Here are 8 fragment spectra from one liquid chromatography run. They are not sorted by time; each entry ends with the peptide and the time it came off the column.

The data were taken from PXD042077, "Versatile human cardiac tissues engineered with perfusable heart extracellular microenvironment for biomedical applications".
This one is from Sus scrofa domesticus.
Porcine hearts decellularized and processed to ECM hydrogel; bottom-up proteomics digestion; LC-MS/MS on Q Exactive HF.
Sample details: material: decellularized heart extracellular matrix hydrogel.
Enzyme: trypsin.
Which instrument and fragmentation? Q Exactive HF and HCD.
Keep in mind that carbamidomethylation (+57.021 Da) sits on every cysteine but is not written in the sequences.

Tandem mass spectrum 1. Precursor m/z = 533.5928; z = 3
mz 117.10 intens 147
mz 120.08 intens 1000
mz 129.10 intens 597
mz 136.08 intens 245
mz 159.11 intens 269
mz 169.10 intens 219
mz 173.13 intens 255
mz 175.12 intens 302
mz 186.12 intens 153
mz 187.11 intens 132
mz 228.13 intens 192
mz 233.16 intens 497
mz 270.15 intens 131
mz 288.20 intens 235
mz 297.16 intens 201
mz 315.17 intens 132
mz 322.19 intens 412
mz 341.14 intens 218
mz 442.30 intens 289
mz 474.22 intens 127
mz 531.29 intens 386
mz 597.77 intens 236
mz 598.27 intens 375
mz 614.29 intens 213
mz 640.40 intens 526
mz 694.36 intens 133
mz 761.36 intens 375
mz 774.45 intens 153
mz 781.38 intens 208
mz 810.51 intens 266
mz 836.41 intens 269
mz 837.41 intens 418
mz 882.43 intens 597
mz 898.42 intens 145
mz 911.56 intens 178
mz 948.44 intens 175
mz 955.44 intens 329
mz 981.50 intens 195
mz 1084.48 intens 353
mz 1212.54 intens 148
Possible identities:
1. VSSLQEGHFYEFR (0.99)
Matched peaks:
120.08: immonium F
136.08: immonium Y
159.11: a2
169.10: b2-H2O
175.12: y1
187.11: b2
322.19: y2
597.77: y9-H2O 2+
598.27: y9-NH3 2+
614.29: y4
761.36: y5
898.42: y6
955.44: y7
1084.48: y8
1212.54: y9
RT (min): 34.3

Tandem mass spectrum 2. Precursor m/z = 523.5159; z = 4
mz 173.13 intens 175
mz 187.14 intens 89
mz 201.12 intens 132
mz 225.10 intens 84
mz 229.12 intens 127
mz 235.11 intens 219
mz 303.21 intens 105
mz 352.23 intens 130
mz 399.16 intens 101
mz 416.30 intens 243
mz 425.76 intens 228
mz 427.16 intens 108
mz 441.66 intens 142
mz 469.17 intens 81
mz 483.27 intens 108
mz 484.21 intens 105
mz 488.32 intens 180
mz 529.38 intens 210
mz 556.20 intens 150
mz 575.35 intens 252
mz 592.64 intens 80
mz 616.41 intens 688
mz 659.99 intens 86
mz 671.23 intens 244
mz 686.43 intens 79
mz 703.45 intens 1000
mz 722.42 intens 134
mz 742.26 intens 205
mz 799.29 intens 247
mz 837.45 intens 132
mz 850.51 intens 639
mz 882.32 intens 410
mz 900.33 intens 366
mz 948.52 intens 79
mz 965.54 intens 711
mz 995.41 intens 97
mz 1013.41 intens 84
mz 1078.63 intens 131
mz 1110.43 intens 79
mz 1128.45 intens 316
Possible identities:
1. ISDSHEDAGTLDFSSLLRK (0.99)
Matched peaks:
173.13: a2
201.12: b2
225.10: SH internal
229.12: LD internal
235.11: FS internal
303.21: y2
352.23: y6 2+
416.30: y3
425.76: y7 2+
427.16: SDSH internal
469.17: DSHE internal
483.27: y8 2+
529.38: y4
592.64: y16 3+
616.41: y5
659.99: y18 3+
686.43: y6-NH3
703.45: y6
850.51: y7
948.52: y8-NH3
965.54: y8
995.41: b10-H2O
1013.41: b10
1078.63: y9
RT (min): 37.8

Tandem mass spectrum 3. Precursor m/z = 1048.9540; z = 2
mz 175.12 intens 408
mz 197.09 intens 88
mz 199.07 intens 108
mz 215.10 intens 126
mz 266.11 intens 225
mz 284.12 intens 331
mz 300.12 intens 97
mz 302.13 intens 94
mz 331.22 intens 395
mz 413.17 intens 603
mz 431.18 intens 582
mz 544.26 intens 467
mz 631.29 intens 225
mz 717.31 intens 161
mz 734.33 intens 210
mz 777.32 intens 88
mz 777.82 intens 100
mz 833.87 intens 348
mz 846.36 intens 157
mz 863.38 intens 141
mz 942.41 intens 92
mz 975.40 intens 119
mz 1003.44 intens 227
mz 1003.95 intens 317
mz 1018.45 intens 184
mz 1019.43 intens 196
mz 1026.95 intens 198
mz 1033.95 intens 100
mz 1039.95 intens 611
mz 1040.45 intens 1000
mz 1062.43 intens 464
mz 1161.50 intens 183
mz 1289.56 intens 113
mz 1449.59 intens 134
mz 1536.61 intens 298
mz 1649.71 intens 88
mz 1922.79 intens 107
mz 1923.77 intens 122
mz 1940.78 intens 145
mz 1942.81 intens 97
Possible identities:
1. (+42.01)-ATSELSCQVSEENCERR (0.99)
Matched peaks:
175.12: y1
197.09: b2-H2O
215.10: b2
284.12: b3-H2O
302.13: b3
331.22: y2
413.17: b4-H2O
431.18: b4
544.26: b5
631.29: b6
717.31: y5-NH3
734.33: y5
777.32: y12 2+
777.82: y12 2+ iso1
833.87: y13 2+
846.36: y6-NH3
863.38: y6
975.40: y7-NH3
1018.45: b9
1039.95: p-H2O 2+
1040.45: p-NH3 2+
1062.43: y8-NH3
1161.50: y9-NH3
1289.56: y10-NH3
1449.59: y11-NH3
1536.61: y12-NH3
1649.71: y13-NH3
1922.79: b16
RT (min): 33.0

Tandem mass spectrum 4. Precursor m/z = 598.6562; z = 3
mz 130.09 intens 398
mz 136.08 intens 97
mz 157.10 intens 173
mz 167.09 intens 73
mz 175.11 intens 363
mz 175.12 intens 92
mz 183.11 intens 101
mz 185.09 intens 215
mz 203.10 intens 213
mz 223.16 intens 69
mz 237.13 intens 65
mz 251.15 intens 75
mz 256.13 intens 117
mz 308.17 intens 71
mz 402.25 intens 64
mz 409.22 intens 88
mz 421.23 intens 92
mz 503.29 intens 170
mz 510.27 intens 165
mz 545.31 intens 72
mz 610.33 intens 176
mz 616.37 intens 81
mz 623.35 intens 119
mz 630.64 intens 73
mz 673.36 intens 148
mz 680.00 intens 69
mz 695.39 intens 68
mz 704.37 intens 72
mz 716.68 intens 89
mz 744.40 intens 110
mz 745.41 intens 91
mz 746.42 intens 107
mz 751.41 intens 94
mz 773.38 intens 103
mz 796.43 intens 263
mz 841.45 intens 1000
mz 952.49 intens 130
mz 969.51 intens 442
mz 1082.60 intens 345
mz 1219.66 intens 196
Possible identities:
1. TTTTAVHIQPAQEQIR (0.99)
Matched peaks:
175.11: a2
175.12: y1
185.09: b2-H2O
203.10: b2
223.16: HI-CO internal
237.13: VH internal
251.15: HI internal
308.17: AVH internal
409.22: TAVH internal
421.23: y7 2+
545.31: y4
610.33: y10 2+
673.36: y5
695.39: y12 2+
744.40: y6
796.43: y14 2+
841.45: y7
952.49: y8-NH3
969.51: y8
1082.60: y9
1219.66: y10
RT (min): 29.9

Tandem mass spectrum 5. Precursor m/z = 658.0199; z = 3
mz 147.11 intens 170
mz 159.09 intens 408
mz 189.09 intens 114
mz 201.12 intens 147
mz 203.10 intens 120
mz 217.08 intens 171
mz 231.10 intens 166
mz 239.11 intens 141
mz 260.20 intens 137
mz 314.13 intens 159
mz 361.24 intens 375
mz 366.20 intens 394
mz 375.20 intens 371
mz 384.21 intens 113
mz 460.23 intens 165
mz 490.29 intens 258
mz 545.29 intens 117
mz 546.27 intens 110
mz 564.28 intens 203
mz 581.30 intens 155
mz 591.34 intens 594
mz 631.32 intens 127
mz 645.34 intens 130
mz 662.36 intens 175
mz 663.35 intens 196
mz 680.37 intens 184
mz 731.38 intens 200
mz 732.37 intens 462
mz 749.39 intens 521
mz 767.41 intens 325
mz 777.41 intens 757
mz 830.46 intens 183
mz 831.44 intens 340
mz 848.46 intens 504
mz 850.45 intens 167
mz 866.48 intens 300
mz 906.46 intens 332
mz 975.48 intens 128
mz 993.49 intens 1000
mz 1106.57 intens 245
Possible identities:
1. QITHTVSVLSEWTETLK (0.99)
Matched peaks:
147.11: y1
159.09: immonium W
189.09: SE-CO internal
201.12: TV internal
203.10: TE-CO internal
217.08: SE internal
231.10: TE internal
239.11: TH internal
260.20: y2
361.24: y3
375.20: b7-H2O 2+
384.21: b7 2+
490.29: y4
564.28: b5-NH3
581.30: b5
591.34: y5
662.36: b6-H2O
663.35: b6-NH3
680.37: b6
749.39: b7-H2O
767.41: b7
777.41: y6
848.46: b8-H2O
866.48: b8
906.46: y7
975.48: y8-H2O
993.49: y8
1106.57: y9
RT (min): 40.1

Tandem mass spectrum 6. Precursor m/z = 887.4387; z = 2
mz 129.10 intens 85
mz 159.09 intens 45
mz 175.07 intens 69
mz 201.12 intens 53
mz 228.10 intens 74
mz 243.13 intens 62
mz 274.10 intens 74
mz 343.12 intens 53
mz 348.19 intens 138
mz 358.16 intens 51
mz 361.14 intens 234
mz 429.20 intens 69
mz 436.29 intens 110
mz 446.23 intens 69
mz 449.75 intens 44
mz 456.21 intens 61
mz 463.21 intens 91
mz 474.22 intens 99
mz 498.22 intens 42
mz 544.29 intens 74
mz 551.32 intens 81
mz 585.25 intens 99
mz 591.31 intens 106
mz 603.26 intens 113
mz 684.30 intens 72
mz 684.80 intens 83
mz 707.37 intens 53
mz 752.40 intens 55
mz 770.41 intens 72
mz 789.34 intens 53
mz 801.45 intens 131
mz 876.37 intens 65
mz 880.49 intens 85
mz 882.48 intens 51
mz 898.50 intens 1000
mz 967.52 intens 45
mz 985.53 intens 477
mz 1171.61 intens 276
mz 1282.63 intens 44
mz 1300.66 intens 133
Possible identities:
1. SSADLEWSPPLKDGGSK (0.99)
Matched peaks:
129.10: y1-H2O
159.09: immonium W
175.07: b2
228.10: b3-H2O
243.13: LE internal
274.10: SAD internal
343.12: b4-H2O
348.19: y4
358.16: DLE internal
361.14: b4
429.20: ADLE internal
436.29: PPLK internal
446.23: a5
449.75: y9 2+
456.21: b5-H2O
463.21: y5
474.22: b5
551.32: PPLKD internal
585.25: b6-H2O
591.31: y6
603.26: b6
707.37: y13 2+
789.34: b7
801.45: y8
876.37: b8
880.49: y9-H2O
898.50: y9
967.52: y10-H2O
985.53: y10
1171.61: y11
1282.63: y12-H2O
1300.66: y12
RT (min): 34.5

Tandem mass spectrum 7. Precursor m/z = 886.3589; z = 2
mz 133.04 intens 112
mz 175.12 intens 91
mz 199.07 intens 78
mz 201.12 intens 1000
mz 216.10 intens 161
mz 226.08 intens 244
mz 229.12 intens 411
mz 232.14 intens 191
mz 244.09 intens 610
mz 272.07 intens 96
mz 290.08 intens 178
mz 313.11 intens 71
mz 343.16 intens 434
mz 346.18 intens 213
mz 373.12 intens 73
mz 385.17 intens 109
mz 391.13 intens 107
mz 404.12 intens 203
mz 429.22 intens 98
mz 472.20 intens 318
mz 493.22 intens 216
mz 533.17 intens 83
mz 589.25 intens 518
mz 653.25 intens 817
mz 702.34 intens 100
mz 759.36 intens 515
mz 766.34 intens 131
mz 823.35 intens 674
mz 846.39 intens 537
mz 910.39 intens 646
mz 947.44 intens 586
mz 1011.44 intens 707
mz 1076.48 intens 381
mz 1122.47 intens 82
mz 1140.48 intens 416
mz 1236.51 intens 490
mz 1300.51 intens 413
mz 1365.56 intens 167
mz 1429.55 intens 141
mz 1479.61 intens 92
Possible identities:
1. DINECETSGICM(+15.99)NGR (0.99)
Matched peaks:
133.04: immonium C(cam)
175.12: y1
201.12: a2
216.10: NE-CO internal
226.08: NE-H2O internal
229.12: b2
232.14: y2
244.09: NE internal
272.07: EC-H2O internal
290.08: EC internal
343.16: b3
346.18: y3
373.12: CET-H2O internal
391.13: CET internal
404.12: NEC internal
429.22: y4-CH4SO
472.20: b4
493.22: y4
533.17: NECE internal
589.25: y5-CH4SO
653.25: y5
759.36: y7-CH4SO
766.34: y6
823.35: y7
846.39: y8-CH4SO
910.39: y8
947.44: y9-CH4SO
1011.44: y9
1076.48: y10-CH4SO
1122.47: y10-H2O
1140.48: y10
1236.51: y11-CH4SO
1300.51: y11
1429.55: y12
RT (min): 31.5

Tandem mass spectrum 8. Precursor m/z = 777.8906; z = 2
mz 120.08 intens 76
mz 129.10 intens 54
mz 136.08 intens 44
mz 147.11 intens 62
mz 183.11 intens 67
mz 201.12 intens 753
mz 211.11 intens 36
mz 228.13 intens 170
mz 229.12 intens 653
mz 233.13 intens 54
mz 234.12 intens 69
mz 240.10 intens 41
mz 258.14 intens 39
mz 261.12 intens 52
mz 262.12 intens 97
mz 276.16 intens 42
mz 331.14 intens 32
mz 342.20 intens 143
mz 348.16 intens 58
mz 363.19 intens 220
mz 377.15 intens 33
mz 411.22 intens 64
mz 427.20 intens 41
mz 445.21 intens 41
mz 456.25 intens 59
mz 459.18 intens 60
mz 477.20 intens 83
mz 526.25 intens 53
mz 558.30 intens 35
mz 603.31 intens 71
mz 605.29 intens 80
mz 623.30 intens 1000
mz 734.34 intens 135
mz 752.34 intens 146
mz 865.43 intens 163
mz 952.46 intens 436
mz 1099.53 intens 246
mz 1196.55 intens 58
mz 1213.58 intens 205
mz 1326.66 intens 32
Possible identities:
1. DLLNFSLEPYSEK (0.99)
Matched peaks:
120.08: immonium F
129.10: y1-H2O
136.08: immonium Y
147.11: y1
201.12: a2
211.11: b2-H2O
228.13: LN internal
229.12: b2
233.13: PY-CO internal
234.12: NF-CO internal
258.14: y2-H2O
261.12: PY internal
262.12: NF internal
276.16: y2
342.20: b3
348.16: PYS internal
363.19: y3
456.25: b4
477.20: EPYS internal
526.25: y4
603.31: b5
605.29: y5-H2O
623.30: y5
734.34: y6-H2O
752.34: y6
865.43: y7
952.46: y8
1099.53: y9
1196.55: y10-NH3
1213.58: y10
1326.66: y11
RT (min): 45.6